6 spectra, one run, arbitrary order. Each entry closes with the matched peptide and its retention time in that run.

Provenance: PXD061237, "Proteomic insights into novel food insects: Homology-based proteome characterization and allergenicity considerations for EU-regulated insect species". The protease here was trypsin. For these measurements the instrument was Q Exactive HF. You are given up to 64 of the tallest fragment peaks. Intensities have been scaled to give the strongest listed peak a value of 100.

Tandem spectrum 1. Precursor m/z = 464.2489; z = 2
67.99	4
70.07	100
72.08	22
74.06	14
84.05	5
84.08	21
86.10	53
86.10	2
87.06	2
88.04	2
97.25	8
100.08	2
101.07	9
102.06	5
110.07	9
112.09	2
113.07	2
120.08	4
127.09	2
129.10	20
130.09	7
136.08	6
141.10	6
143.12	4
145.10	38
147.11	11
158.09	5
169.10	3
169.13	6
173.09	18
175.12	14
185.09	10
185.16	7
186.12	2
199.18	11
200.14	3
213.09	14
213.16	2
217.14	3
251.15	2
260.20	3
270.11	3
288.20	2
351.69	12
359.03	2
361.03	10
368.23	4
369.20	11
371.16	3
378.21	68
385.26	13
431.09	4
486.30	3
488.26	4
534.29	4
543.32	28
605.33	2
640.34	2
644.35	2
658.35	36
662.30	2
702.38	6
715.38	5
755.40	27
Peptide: TAPDGTPIR (confidence 0.99)
Annotated peaks:
immonium P 70.07
y7 2+ 378.21
immonium L/I 86.10
a2 145.10
y6 658.35
y5 543.32
y7 755.40
b2 173.09
y1 175.12
internal-PD 213.09
a1 74.06
y3 385.26
y7-H2O 2+ 369.20
internal-PD-CO 185.09
internal-AP-CO 141.10
y1-NH3 158.09
y3-NH3 368.23
internal-AP 169.10
internal-PDGT 371.16
internal-PDG 270.11
y4 486.30
immonium D 88.04
immonium R-NH3 112.09
y2 288.20
y6-H2O 640.34
Eluted at 8.2 min

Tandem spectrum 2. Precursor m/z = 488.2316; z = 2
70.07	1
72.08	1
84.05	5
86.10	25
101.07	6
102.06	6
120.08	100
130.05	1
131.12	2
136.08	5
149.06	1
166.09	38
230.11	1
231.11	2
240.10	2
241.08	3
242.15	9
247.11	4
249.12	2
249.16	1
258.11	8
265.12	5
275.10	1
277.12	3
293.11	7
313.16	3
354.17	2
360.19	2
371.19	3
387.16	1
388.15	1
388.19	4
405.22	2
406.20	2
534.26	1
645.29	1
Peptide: EYLQEFF (confidence 0.99)
Annotated peaks:
immonium F 120.08
y1 166.09
immonium L/I 86.10
internal-LQ 242.15
internal-QE 258.11
b2 293.11
a1 102.06
immonium Q 101.07
a2 265.12
immonium Y 136.08
immonium E-H2O 84.05
b3-H2O 388.19
y2 313.16
internal-LQE 371.19
internal-EF 277.12
internal-EF-CO 249.12
internal-QE-H2O 240.10
b2-H2O 275.10
b4 534.26
internal-QE-CO 230.11
b5-H2O 645.29
Eluted at 50.0 min

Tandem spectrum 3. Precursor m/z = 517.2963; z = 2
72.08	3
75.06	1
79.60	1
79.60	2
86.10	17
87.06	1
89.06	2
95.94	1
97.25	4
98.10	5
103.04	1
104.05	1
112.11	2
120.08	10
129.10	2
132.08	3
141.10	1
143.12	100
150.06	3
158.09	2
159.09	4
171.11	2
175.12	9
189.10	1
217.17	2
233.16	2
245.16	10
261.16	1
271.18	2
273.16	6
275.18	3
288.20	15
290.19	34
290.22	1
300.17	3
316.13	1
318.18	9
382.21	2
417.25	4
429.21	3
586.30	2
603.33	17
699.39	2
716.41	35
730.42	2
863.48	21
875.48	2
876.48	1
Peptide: (+57.02)-LFLWELR (confidence 0.85)
Annotated peaks:
a1 143.12
y5 716.41
a2 290.19
y6 863.48
y4 603.33
immonium L/I 86.10
y2 288.20
immonium F 120.08
y1 175.12
b2 318.18
immonium W 159.09
y3 417.25
b2-H2O 300.17
internal-LWE 429.21
y2-NH3 271.18
y1-NH3 158.09
internal-FL-CO 233.16
y4-NH3 586.30
b1 171.11
y5-NH3 699.39
internal-WE 316.13
internal-FL 261.16
Eluted at 11.7 min

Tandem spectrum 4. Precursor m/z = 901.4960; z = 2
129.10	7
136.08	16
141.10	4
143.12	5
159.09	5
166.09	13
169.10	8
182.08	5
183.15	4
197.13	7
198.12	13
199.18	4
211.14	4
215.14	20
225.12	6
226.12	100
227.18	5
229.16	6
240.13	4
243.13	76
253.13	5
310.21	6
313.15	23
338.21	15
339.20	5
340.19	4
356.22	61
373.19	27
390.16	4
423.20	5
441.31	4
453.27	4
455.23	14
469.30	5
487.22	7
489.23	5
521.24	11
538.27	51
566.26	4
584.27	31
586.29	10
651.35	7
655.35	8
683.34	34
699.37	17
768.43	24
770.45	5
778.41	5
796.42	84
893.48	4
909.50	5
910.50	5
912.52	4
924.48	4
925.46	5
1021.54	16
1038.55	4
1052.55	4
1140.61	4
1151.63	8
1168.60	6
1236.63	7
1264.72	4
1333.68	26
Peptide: ELLLPPPYEVLPQFF (confidence 0.99)
Annotated peaks:
b2 243.13
b3 356.22
y4 538.27
internal-PPPYEV 683.34
internal-PPPYE 584.27
internal-PQF 373.19
y11 1333.68
y2 313.15
a2 215.14
internal-PPYEVL 699.37
immonium Y 136.08
b3-H2O 338.21
internal-PPPY 455.23
y1 166.09
y4-NH3 521.24
internal-PPYEV 586.29
b10 1151.63
y5 651.35
y10 1236.63
internal-PPYE 487.22
internal-VLP 310.21
b2-H2O 225.12
b4 469.30
internal-PYEV 489.23
internal-LPQ 339.20
internal-PYE 390.16
b11 1264.72
a4 441.31
b9 1052.55
Eluted at 14.4 min

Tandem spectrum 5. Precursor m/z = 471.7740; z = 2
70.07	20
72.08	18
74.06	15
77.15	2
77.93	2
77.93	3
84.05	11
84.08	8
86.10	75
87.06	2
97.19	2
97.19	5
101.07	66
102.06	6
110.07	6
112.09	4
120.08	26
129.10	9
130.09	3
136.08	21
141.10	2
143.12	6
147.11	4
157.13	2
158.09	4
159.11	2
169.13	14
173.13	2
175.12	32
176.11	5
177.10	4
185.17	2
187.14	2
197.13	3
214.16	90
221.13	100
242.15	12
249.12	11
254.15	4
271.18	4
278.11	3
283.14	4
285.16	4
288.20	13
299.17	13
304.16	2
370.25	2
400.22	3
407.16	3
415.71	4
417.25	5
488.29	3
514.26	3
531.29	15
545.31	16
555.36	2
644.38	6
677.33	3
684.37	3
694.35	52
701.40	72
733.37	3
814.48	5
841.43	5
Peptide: (+57.02)-AIGVGAIER (confidence 0.85)
Annotated peaks:
a2 214.16
immonium L/I 86.10
y7 701.40
a1 101.07
y1 175.12
immonium V 72.08
y5 545.31
b3 299.17
b2 242.15
immonium E-H2O 84.05
y6 644.38
immonium E 102.06
y3 417.25
y8 814.48
immonium R-NH3 112.09
y1-NH3 158.09
a3 271.18
internal-GVGA 285.16
y7-NH3 684.37
y3-NH3 400.22
y4 488.29
y2 304.16
Eluted at 24.3 min

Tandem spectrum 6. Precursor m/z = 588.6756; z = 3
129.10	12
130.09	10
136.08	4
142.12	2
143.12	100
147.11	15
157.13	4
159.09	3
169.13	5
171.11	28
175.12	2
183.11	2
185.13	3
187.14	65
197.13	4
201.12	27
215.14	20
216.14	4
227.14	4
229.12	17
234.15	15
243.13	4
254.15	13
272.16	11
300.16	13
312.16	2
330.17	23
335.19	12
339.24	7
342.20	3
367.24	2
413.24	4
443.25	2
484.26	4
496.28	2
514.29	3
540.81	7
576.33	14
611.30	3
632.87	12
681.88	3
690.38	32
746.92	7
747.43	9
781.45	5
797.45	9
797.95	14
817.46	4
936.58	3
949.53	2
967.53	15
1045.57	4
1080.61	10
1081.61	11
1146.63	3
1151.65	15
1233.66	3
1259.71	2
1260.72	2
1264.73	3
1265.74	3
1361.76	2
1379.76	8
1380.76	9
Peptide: GITIDIALWK(+42.05)FETSK (confidence 0.90)
Annotated peaks:
a2 143.12
internal-IT-CO 187.14
y11 2+ 690.38
b2 171.11
internal-ID-CO 201.12
internal-TID 330.17
internal-IT 215.14
internal-ID 229.12
y1 147.11
y7 967.53
y2 234.15
y9 1151.65
y9 2+ 576.33
y13 2+ 13C 797.95
b3-H2O 254.15
internal-DIA 300.16
y3 335.19
y1-H2O 129.10
y10 2+ 632.87
b3 272.16
y8 13C 1081.61
y8 1080.61
y1-NH3 130.09
y12 2+ 13C 747.43
y13 2+ 797.45
y11 13C 1380.76
y11 1379.76
y8 2+ 540.81
y12 2+ 746.92
y6 781.45
internal-IDIA 413.24
y2-H2O 216.14
internal-IA-CO 157.13
y7 2+ 484.26
internal-IT-H2O 197.13
y5 611.30
y11-NH3 2+ 681.88
internal-IA 185.13
y3-H2O 2+ 159.09
internal-IDI 342.20
y10 1264.73
internal-ITID 443.25
internal-TID-H2O 312.16
b4-H2O 367.24
y11-H2O 1361.76
Eluted at 47.4 min